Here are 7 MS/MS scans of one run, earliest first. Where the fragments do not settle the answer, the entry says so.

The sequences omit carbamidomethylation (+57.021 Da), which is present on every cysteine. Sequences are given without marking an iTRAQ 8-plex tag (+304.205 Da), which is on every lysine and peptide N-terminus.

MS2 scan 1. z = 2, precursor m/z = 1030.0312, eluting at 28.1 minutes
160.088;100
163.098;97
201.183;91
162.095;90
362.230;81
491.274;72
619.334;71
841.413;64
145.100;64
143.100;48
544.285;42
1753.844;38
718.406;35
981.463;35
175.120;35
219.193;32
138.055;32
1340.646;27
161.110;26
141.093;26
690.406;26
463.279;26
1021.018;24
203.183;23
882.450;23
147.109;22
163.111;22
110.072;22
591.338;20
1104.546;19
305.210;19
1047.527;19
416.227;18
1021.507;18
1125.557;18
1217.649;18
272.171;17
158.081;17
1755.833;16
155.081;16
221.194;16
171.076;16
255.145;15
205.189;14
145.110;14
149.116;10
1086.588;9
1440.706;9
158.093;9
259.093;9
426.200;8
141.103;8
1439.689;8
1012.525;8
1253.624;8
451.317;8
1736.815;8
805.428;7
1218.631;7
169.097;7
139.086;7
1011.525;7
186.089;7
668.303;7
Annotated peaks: 158.09: y1-NH3, 175.12: y1, 255.15: y2-NH3, 272.17: y2, 305.21: tag ion, 362.23: b1, 416.23: y4, 426.20: internal PAEQ, 463.28: a2, 491.27: b2, 544.29: y5, 591.34: a3, 619.33: b3, 690.41: a4, 718.41: b4, 805.43: b5, 841.41: y8, 1011.53: y10, 1012.53: y10 iso1, 1021.02: p-NH3 2+, 1047.53: b7, 1104.55: b8, 1125.56: y11, 1217.65: b9, 1253.62: y12, 1340.65: y13
Top candidate: GEQVSQNGLPAEQGSPR with an M+1 precursor
ID confidence: 0.99
PTMs: only the fixed ones; Elemental formula: C78[13C]7H140N27[15N]O31; Calculated monoisotopic mass: 2057.0444 Da; Cleavages seen: 13 of 16; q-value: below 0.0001; Organism: Homo sapiens; Measured neutral mass: 2058.048 Da (M+1 peak)

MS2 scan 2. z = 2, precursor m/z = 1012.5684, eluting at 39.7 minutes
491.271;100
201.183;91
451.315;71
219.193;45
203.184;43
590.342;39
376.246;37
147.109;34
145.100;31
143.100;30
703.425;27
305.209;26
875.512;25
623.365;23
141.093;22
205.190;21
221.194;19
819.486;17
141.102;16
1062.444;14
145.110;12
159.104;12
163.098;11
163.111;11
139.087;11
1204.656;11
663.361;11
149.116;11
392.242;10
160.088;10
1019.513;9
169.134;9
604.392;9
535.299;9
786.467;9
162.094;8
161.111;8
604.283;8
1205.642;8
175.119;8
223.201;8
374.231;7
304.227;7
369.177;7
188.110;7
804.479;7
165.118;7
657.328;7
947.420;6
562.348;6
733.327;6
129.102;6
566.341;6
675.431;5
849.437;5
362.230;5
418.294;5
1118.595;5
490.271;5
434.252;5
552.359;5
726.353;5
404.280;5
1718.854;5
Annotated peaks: 305.21: tag ion, 369.18: internal PVGD, 376.25: b1, 451.32: y1, 491.27: b2, 562.35: a3, 566.34: y2, 590.34: b3, 623.37: y3, 675.43: a4, 703.43: b4, 786.47: b5-H2O, 804.48: b5, 819.49: y5, 1118.60: y9, 1204.66: b10
Top candidate: ADVLTTGAGNPVGDK with an M+1 precursor
ID confidence: 0.99
PTMs: only the fixed ones; Elemental formula: C73[13C]14H147N23[15N]2O29; Calculated monoisotopic mass: 2022.1207 Da; Cleavages seen: 10 of 14; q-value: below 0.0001; Organism: Homo sapiens; Measured neutral mass: 2023.122 Da (M+1 peak)

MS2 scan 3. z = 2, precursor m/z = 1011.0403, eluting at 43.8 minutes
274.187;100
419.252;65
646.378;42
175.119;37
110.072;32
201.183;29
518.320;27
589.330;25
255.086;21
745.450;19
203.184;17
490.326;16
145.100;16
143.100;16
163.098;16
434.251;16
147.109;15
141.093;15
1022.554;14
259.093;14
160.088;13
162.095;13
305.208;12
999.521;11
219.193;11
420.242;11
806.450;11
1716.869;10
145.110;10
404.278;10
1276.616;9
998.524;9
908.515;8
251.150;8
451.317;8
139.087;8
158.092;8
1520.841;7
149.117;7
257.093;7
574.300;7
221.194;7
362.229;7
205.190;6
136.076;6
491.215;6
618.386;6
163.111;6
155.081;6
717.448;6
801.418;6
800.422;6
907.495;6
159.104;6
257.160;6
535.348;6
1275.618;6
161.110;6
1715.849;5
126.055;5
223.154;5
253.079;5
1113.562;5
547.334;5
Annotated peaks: 136.08: imm(Y), 158.09: y1-NH3, 175.12: y1, 257.16: y2-NH3, 274.19: y2, 419.25: b1, 490.33: a2, 518.32: b2, 589.33: y5, 618.39: a3, 646.38: b3, 745.45: b4, 800.42: y7, 801.42: y14 2+, 908.52: b5, 998.52: y9, 999.52: y9 iso1, 1022.55: b6, 1275.62: y11, 1276.62: y11 iso1
Top candidate: NVQVYNPTPNSLDVR with an M+1 precursor
ID confidence: 0.95
PTMs: only the fixed ones; Elemental formula: C81[13C]7H142N25[15N]O28; Calculated monoisotopic mass: 2019.0692 Da; Cleavages seen: 10 of 14; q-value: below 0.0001; Organism: Homo sapiens; Measured neutral mass: 2020.066 Da (M+1 peak)

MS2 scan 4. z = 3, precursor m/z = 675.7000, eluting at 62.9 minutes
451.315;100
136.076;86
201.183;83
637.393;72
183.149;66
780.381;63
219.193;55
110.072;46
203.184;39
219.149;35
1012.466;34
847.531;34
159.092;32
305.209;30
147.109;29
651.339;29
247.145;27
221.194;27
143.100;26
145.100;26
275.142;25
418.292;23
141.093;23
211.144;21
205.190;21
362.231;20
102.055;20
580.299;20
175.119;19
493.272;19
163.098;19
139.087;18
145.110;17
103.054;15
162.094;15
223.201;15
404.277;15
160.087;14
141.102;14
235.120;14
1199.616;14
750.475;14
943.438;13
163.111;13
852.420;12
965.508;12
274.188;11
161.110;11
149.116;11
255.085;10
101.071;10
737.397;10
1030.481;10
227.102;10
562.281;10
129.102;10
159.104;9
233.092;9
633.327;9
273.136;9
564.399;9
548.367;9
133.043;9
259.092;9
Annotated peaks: 102.06: imm(E), 136.08: imm(Y), 159.09: imm(W), 305.21: tag ion, 362.23: b1, 451.32: y1, 493.27: b2, 580.30: b3, 633.33: b4-H2O, 637.39: y2, 651.34: b4, 750.48: y3, 780.38: b5, 847.53: y4, 943.44: b6, 1012.47: b7-H2O, 1030.48: b7
Top candidate: GMSAEYSFPIWK with an M+1 precursor
ID confidence: 0.99
PTMs: only the fixed ones; Elemental formula: C81[13C]14H142N20[15N]2O24S; Calculated monoisotopic mass: 2023.0698 Da; Cleavages seen: 11 of 11; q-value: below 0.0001; Organism: Homo sapiens; Measured neutral mass: 2024.078 Da (M+1 peak)

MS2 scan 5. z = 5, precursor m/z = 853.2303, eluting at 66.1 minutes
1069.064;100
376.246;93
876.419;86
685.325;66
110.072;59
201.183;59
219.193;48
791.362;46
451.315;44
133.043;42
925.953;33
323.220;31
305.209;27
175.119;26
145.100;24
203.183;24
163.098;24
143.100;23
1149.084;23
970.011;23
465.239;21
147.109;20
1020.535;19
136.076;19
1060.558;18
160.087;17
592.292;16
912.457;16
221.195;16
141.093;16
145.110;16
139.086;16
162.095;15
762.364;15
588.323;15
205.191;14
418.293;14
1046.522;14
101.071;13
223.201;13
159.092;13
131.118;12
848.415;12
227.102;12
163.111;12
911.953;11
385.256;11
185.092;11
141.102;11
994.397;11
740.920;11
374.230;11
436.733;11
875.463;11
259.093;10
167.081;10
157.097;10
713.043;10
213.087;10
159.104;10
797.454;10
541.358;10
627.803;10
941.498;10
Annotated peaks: 101.07: imm(Q), 110.07: imm(H), 133.04: imm(C(cam)), 157.10: internal GV, 175.12: y1, 185.09: internal PD-CO, 213.09: internal PD, 376.25: b1, 385.26: y3, 541.36: y4, 588.32: b3, 592.29: b9 2+, 685.33: b11 2+, 713.04: y18 3+, 740.92: y12 2+, 791.36: b13 2+, 797.45: y13 2+, 876.42: b15 2+, 925.95: b16 2+, 941.50: y15 2+, 970.01: y16 2+, 1020.54: y17 2+, 1046.52: b8, 1060.56: y18-NH3 2+, 1069.06: y18 2+, 1149.08: y19 2+
Top candidate: APDAGGCLHADPDLGVLCPTGCQLQEALLQQERPIR with an M+2 precursor
ID confidence: 0.99
PTMs: only the fixed ones; Elemental formula: C173[13C]7H295N54[15N]O58S3; Calculated monoisotopic mass: 4259.1192 Da; Cleavages seen: 18 of 35; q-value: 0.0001; Organism: Homo sapiens; Measured neutral mass: 4261.115 Da (M+2 peak)

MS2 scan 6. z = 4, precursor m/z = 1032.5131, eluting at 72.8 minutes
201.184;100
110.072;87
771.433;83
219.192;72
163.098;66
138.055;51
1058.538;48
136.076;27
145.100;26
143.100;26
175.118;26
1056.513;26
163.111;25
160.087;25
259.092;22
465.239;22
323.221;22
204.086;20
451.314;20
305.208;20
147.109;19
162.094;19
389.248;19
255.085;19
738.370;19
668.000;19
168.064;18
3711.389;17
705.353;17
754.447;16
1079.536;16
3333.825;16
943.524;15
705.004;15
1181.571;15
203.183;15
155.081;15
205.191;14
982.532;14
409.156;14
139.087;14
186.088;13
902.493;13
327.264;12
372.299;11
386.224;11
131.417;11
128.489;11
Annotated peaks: 110.07: imm(H), 175.12: y1, 386.22: y7 2+, 389.25: y3, 771.43: y7, 943.52: y9, 1056.51: b12 2+, 1058.54: y10
Top candidate: NHEEEMKEFSNQVVGQVNVEMDATPGIDLTR with an M+2 precursor
ID confidence: 0.30
Competing matches: NHEEEMKEFSNQVVGQVN[Deamidated]VEMDATPGIDLTR with an M+1 precursor - 0.20; NHEEEMKEFSNQVVGQ[Deamidated]VNVEMDATPGIDLTR with an M+1 precursor - 0.05; none of these - 0.45
Measured neutral mass: 4126.023 Da (M+2 peak)

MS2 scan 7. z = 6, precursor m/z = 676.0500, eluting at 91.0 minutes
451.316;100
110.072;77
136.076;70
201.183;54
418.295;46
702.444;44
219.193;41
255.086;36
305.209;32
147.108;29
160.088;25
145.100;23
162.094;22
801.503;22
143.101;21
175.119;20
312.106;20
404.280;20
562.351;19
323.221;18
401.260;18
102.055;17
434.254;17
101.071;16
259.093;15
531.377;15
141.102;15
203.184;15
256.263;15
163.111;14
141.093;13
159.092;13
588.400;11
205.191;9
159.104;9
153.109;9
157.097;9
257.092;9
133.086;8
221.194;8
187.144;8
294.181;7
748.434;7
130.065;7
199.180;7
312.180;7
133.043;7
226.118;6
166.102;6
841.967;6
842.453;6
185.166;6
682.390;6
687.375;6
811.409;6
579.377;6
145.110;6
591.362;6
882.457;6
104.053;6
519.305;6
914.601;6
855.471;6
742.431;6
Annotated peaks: 101.07: imm(Q), 102.06: imm(E), 110.07: imm(H), 133.04: imm(C(cam)), 136.08: imm(Y), 294.18: internal PPV, 305.21: tag ion, 418.30: b1, 434.25: y5-NH3 2+, 451.32: y1, 531.38: b2, 562.35: y2-NH3, 579.38: y2, 588.40: b3, 702.44: b4, 742.43: y3, 801.50: b5, 841.97: y12 2+, 914.60: b6
Top candidate: LLGNVLVCVLAHHFGKEFTPPVQAAYQK with an M+2 precursor
ID confidence: 0.55
Competing matches: LLGNVLVCVLAHHFGKEFTPPVQ[Deamidated]AAYQK with an M+1 precursor - 0.30
Organism: Homo sapiens; Measured neutral mass: 4050.256 Da (M+2 peak)

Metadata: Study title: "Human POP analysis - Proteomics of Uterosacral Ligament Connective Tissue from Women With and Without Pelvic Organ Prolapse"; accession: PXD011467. This one is from Homo sapiens. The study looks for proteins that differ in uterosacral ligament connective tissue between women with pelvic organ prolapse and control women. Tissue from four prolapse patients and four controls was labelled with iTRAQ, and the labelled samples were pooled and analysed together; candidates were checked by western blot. The digesting enzyme was trypsin. Acquisition instrument: Q Exactive.